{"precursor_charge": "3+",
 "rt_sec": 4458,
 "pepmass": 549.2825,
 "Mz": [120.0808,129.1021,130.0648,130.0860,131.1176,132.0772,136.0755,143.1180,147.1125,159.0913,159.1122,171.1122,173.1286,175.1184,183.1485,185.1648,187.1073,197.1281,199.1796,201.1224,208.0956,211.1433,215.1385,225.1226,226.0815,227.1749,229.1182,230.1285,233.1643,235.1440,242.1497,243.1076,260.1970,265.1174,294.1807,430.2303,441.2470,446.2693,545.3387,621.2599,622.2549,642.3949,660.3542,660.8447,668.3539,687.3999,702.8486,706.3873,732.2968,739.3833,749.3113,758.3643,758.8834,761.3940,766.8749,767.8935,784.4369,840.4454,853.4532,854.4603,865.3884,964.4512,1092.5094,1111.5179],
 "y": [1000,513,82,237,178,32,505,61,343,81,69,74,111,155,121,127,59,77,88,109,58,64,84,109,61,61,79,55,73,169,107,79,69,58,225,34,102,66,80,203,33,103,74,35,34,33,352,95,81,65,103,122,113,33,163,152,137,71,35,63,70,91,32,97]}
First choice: LQGYREDPFVFFK
Chance of being right: 99%
Mods: none | Molecular formula: C80H112N18O20 | Precursor error: -2.6 ppm | Cleavages seen: 6 of 12 | Observed mass: 1644.826 Da
Annotated peaks: 120.0808: imm F | 129.1021: y1-H2O | 130.0860: y1-NH3 | 136.0755: imm Y | 147.1125: y1 | 225.1226: b2-NH3 | 242.1497: b2 | 294.1807: y2 | 441.2470: y3 | 702.8486: y11^2 | 758.3643: y12-NH3^2 | 766.8749: y12^2 | 784.4369: y6

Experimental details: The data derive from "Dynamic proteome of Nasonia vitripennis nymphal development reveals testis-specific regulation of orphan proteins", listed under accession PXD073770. The sample was taken from Nasonia vitripennis. Enzymatic digestion was performed using trypsin. The instrument in this experiment was Q Exactive HF.